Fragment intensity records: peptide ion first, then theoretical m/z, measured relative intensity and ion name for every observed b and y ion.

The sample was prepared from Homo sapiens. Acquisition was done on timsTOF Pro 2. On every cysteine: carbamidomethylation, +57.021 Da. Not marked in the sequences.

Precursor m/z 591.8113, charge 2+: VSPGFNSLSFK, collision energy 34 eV
294.181   0.99 = y2, 381.213   0.68 = y3, 581.329   0.86 = y5, 695.372   0.33 = y6,
842.441   1.00 = y7, 899.462   0.95 = y8, 996.515   0.33 = y9, 1083.547   0.33 = y10

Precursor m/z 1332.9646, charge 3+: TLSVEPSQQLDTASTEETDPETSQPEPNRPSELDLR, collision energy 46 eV
302.171   0.37 = b3, 530.282   0.37 = b5, 598.823   1.00 = y10++, 711.870   0.67 = y12++,
829.441   0.72 = y7, 982.987   0.56 = y17++, 1083.568   0.32 = b10, 1220.067   0.36 = y21++,
1314.107   0.46 = y23++

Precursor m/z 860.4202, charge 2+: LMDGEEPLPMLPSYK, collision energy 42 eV
245.132   0.28 = b2, 310.176   0.21 = y2, 360.159   0.42 = b3, 397.208   0.20 = y3,
417.180   0.24 = b4, 494.261   0.19 = y4, 546.223   0.26 = b5, 607.345   0.20 = y5,
675.265   0.50 = b6, 738.385   0.20 = y6, 772.318   0.21 = b7, 835.438   0.44 = y7,
885.402   0.24 = b8, 948.522   0.35 = y8, 982.455   0.03 = b9, 1045.575   1.00 = y9,
1113.495   0.20 = b10, 1174.618   0.37 = y10, 1226.580   0.26 = b11, 1303.660   0.03 = y11,
1360.682   0.23 = y12, 1475.709   0.17 = y13, 1573.728   0.03 = b14

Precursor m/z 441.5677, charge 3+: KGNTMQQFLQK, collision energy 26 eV
300.167   0.77 = b3, 388.255   1.00 = y3, 401.214   0.33 = b4, 532.255   0.25 = b5,
535.324   0.42 = y4, 660.313   0.51 = b6, 663.382   0.41 = y5, 788.372   0.40 = b7,
791.441   0.32 = y6, 935.440   0.38 = b8

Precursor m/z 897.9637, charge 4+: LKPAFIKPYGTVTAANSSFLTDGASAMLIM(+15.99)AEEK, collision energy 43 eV
405.198   0.69 = y3, 476.235   0.47 = y4, 490.743   0.62 = y8++, 557.345   0.47 = b5,
569.778   0.62 = y10++, 605.296   0.43 = y11++, 608.858   0.53 = b11++, 623.271   0.79 = y5,
670.429   0.37 = b6, 691.321   0.60 = y13++, 708.916   0.60 = b13++, 736.355   0.90 = y6,
744.435   0.82 = b14++, 779.953   0.90 = b15++, 798.386   0.85 = y15++, 836.975   0.67 = b16++,
849.439   1.00 = y7, 880.491   0.37 = b17++, 915.437   0.39 = y17++, 924.007   0.40 = b18++,
980.479   0.39 = y8, 997.541   0.72 = b19++, 1051.493   0.21 = y20++, 1051.516   0.53 = y9,
1054.083   0.35 = b20++, 1104.607   0.79 = b21++, 1138.548   0.22 = y10, 1190.631   0.50 = b23++,
1209.585   0.56 = y11, 1216.709   0.42 = b11, 1266.607   0.29 = y12, 1305.184   0.15 = b26++,
1315.777   0.86 = b12, 1381.634   0.33 = y13, 1482.682   0.19 = y14, 1516.751   0.18 = y29++

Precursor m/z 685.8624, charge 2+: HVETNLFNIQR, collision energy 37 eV
366.177   0.47 = b3, 530.305   0.20 = y4, 581.268   0.39 = b5, 677.373   1.00 = y5,
790.457   0.79 = y6, 904.500   0.32 = y7, 1005.548   0.13 = y8, 1068.547   0.36 = b9,
1134.590   0.43 = y9, 1233.659   0.29 = y10

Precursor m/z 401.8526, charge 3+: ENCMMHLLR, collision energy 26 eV
288.203   0.57 = y2, 401.287   0.58 = y3, 404.123   0.29 = b3, 480.732   0.90 = y7++,
538.346   0.86 = y4, 669.386   0.58 = y5, 800.427   1.00 = y6, 960.458   0.33 = y7

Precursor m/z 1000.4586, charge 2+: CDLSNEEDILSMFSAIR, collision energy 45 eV
276.065   0.41 = b2, 359.240   0.49 = y3, 389.149   0.75 = b3, 446.272   1.00 = y4,
476.181   0.63 = b4, 590.224   0.71 = b5, 593.341   0.45 = y5, 719.266   0.63 = b6,
724.381   0.19 = y6, 811.413   0.68 = y7, 848.309   0.62 = b7, 924.497   0.90 = y8,
963.336   0.44 = b8, 1037.581   0.92 = y9, 1076.420   0.44 = b9, 1152.608   0.50 = y10,
1189.504   0.62 = b10, 1281.651   0.28 = y11, 1407.577   0.23 = b12, 1410.693   0.07 = y12,
1524.736   0.07 = y13

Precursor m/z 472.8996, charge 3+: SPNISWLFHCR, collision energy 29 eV
310.142   0.86 = y4++, 335.150   0.49 = y2, 412.219   0.66 = b4, 472.209   0.42 = y3,
499.251   0.84 = b5, 503.240   0.62 = y7++, 559.782   0.38 = y8++, 616.803   0.43 = y9++,
619.277   0.61 = y4, 685.330   0.22 = b6, 732.361   1.00 = y5, 798.414   0.24 = b7,
918.440   0.60 = y6, 1005.472   0.26 = y7